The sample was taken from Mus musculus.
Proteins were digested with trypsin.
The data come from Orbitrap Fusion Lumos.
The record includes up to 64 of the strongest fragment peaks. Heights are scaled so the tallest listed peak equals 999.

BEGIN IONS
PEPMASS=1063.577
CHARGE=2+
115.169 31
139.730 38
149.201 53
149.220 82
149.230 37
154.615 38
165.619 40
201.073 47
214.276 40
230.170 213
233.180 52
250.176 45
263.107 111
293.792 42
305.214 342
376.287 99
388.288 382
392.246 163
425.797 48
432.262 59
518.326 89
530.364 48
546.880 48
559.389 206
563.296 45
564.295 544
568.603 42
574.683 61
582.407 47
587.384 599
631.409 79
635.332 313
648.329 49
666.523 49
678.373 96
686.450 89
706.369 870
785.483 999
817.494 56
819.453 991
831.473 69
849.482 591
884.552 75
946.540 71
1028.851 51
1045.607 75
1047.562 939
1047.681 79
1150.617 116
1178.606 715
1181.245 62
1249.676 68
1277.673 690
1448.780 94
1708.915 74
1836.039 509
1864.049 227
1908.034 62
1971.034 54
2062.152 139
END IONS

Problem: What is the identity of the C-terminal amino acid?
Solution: It is methionine (M).

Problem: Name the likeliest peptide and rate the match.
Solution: (+304.21)-SGDAAIVEMVPGK(+304.21)P(+15.99)M
Assignment confidence: high
Other contenders: (+304.21)-SGDAAIVEMVPGK(+304.21)PM(+15.99) [very low]

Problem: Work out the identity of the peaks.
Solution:
819.453	b6
1047.562	b8
706.369	b5
1178.606	b9
1277.673	b10
587.384	internal PGK(+304.21)
849.482	y5
564.295	b3
305.214	cleaved tag
635.332	b4
1864.049	b13
392.246	b1
1150.617	a9
263.107	y2
678.373	a5
686.450	internal VPGK(+304.21)
1249.676	a10

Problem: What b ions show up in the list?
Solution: b1, b3, b4, b5, b6, b8, b9, b10 and b13.

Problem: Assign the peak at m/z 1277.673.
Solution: The ion b10 accounts for m/z 1277.673: the first 10 residues (SGDAAIVEMV), charge 1+.

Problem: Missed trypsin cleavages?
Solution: Zero missed sites.